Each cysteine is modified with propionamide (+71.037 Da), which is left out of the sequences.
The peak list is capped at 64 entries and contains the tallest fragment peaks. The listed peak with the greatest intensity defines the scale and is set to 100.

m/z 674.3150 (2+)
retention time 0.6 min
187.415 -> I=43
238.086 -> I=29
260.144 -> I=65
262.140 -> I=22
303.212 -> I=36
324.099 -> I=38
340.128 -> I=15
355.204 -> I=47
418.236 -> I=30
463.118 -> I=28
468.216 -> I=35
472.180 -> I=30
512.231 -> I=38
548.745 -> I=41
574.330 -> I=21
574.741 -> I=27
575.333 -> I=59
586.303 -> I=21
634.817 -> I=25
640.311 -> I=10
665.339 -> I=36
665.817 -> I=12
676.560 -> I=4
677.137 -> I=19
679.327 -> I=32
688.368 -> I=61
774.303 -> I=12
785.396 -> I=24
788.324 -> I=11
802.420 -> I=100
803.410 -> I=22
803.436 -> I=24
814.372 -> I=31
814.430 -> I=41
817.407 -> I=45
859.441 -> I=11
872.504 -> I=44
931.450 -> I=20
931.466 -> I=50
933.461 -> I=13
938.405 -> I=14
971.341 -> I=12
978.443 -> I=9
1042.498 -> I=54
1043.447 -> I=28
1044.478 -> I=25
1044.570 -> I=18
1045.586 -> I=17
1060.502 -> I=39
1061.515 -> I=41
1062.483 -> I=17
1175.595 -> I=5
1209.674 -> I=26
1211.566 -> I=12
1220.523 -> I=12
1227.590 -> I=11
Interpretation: CLEENNGVDKR (confidence 0.45) / CIEENNGVDKR (confidence 0.45)
Fragment matches, taking the likeliest candidate:
- y7, 802.420
- a2, 260.144
- y6, 688.368
- y9-H2O, 1042.498
- y8, 931.466
- y9 M+1, 1061.515
- y9, 1060.502
- y2, 303.212
- y3, 418.236
- y7-NH3, 785.396
- y5, 574.330
- precursor-NH3++, 665.817
- b6, 774.303

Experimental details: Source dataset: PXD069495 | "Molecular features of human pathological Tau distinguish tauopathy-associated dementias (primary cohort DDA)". Source organism: Homo sapiens. Sample details: material: cerebral cortex; clinical group: Alzheimer disease; extract: sarkosyl-insoluble fraction. Enzyme used for proteolysis: trypsin. What were the spectra measured on? timsTOF Pro.